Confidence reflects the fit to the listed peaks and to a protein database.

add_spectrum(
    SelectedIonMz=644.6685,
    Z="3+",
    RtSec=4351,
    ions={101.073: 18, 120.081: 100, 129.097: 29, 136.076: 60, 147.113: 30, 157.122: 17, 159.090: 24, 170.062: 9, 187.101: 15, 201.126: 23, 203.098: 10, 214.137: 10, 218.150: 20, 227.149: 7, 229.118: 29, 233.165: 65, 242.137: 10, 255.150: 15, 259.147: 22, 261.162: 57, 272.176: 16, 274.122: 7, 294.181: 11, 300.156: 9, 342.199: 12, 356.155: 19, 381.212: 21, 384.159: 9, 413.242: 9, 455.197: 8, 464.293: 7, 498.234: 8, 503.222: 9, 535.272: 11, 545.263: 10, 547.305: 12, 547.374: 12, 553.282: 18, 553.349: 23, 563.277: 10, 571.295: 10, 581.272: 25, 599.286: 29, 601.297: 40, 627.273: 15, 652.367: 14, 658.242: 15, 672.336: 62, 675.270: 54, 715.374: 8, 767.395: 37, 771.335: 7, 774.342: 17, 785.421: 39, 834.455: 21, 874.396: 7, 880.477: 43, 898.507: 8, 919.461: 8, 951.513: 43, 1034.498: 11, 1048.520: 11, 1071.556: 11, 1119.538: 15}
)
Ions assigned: 147.113 (y1 +K), 218.150 (y2 +A), 381.212 (y3 +Y), 601.297 (y5 +GY), 672.336 (y6 +A), 785.421 (y7 +L), 898.507 (y8 +I), 261.162 (b2 +FI), 715.374 (b7), 919.461 (b9 +FG), 1034.498 (b10 +D), 201.126 (y2-NH3), 233.165 (a2), 229.118 (int. DI), 356.155 (int. PSGN), 384.159 (int. GYY), 413.242 (int. DILA), 503.222 (int. PSGNF), 120.081 (Imm-F), 136.076 (Imm-Y)
Top candidate: FIVPSGNFGDILAGYYAK (0.99)
Modifications: none; Chemical formula: C93H134N20O25; Calculated monoisotopic mass: 1930.9829 Da; Matched intensity: 46%; Bonds covered: 10 of 17; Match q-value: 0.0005; Precursor neutral mass: 1930.984 Da; Order not shown by the fragments: F1-I2, V3-N7, F8-G9, G14-Y15

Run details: The protein sample was treated with trypsin for digestion.